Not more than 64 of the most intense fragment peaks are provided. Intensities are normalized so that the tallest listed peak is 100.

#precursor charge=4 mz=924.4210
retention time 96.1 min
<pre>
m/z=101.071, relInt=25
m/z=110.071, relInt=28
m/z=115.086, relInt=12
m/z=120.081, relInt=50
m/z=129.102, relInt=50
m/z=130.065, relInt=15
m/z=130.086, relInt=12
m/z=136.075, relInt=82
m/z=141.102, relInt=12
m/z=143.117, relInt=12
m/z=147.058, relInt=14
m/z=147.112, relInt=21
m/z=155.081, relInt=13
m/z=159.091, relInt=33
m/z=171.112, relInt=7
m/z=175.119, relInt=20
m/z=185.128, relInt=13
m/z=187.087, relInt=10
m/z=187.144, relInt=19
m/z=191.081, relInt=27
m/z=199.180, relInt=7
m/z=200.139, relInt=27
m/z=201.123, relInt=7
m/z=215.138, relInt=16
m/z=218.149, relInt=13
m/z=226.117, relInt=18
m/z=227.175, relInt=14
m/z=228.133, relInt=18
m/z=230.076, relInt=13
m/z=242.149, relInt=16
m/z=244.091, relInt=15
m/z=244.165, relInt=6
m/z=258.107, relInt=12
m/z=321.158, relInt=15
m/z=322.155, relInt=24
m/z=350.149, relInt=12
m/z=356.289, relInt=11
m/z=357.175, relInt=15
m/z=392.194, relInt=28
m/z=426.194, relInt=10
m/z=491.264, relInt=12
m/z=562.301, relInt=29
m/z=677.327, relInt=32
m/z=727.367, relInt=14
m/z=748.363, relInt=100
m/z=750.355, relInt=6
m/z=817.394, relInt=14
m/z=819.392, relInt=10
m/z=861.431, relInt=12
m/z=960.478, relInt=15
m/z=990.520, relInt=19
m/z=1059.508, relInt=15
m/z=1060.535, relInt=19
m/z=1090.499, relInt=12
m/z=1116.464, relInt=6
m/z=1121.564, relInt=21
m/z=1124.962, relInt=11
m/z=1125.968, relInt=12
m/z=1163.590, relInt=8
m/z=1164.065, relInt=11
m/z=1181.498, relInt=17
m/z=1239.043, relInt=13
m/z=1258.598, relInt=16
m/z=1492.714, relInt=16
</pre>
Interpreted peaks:
147.112: y1 +K
218.149: y2 +A
321.158: y3 +C
392.194: y4 +A
491.264: y5 +V
562.301: y6 +A
677.327: y7 +D
748.363: y8 +A
350.149: b2 +YW
1125.968: b21(2+)
1239.043: b23(2+) +LL
129.102: y1-18
130.086: y1-17
200.139: y2-18
201.123: y2-17
322.155: a2
226.117: internal-PGA
228.133: internal-GAV
242.149: internal-AVA
258.107: internal-ADA
357.175: internal-LQD
101.071: immonium Q
110.071: immonium H
136.075: immonium Y
159.091: immonium W
Possible identities:
1. YWCNDGK[Lactyl]TPGAVNACHLSCSALLQDNIADAVACAK (doubtful)
Measured neutral mass: 3693.655 Da

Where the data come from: Organisms in this study: Mycobacterium tuberculosis and Homo sapiens. Recorded for this sample: extract: FASP tryptic digest. Proteins were digested with trypsin. MS/MS on Q Exactive, fragmentation by HCD.